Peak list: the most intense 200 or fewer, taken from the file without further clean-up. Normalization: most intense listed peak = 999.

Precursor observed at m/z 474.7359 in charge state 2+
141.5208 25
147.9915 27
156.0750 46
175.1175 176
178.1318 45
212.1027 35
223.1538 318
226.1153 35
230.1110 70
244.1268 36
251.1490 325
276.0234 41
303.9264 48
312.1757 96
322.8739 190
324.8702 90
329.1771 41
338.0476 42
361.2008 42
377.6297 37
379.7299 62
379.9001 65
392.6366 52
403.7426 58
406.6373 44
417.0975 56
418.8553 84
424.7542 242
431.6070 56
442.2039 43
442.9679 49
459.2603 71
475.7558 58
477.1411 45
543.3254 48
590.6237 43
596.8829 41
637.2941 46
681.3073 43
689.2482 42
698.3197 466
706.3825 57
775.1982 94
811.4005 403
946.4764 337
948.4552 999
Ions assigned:
- y1, 175.1175
- y2, 312.1757
- y5, 698.3197
- y6, 811.4005
- b2, 251.1490
- b5, 637.2941
- b3-H2O, 361.2008
- a2, 223.1538
- precursor, 948.4552
Putative peptide: HLQEEHR
Estimated confidence: likely, 75%
Not ruled out: anything else (long shot, 25%)
Measured neutral mass: 947.457 Da

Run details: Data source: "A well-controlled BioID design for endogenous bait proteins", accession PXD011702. The sample is from Homo sapiens. Digestion enzyme: trypsin. The instrument in this experiment was Q Exactive. These are deconvoluted peaks, so an ion of higher charge, the precursor included, can appear at its 1+ m/z.